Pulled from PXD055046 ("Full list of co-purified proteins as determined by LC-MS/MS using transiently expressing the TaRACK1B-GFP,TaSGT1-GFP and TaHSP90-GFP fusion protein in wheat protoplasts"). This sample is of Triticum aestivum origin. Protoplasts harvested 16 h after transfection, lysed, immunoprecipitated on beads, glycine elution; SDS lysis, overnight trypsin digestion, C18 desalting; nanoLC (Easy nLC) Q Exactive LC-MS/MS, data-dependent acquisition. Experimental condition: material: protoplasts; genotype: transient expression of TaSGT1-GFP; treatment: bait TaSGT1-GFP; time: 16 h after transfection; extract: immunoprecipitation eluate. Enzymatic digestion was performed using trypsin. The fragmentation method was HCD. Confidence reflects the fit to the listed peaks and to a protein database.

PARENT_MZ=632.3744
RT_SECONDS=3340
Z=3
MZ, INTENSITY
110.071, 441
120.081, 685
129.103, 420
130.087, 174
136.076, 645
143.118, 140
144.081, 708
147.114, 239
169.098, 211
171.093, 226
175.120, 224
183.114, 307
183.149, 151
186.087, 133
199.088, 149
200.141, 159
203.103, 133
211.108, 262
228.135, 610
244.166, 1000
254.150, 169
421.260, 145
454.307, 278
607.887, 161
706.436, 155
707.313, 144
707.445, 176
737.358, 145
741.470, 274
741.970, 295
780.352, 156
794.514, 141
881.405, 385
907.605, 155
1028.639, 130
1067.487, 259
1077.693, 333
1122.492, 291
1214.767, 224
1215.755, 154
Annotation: y2 at 244.166, b2 at 228.135, H immonium at 110.071, y1-H2O at 129.103, y10 at 1077.693, y14²⁺ 13C at 741.970, y4 at 454.307, y14²⁺ at 741.470, b2-NH3 at 211.108, y1 at 147.114, y11 at 1214.767, y1-NH3 at 130.087, y11²⁺ at 607.887, a2 at 200.141, y8 at 907.605, int. HGIL at 421.260, y7 at 794.514
Proposed sequence: LNADPAVHGILVQLPLPK (confidence 99%)
Mods: none
Precursor error: -1.4 ppm
Share of listed intensity explained: 47%
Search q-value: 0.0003
Observed mass: 1894.101 Da
Order not fixed by the main ion series: L1-N2, A3-D4, P5-V7, G9-I10, V12-L14, P15-L16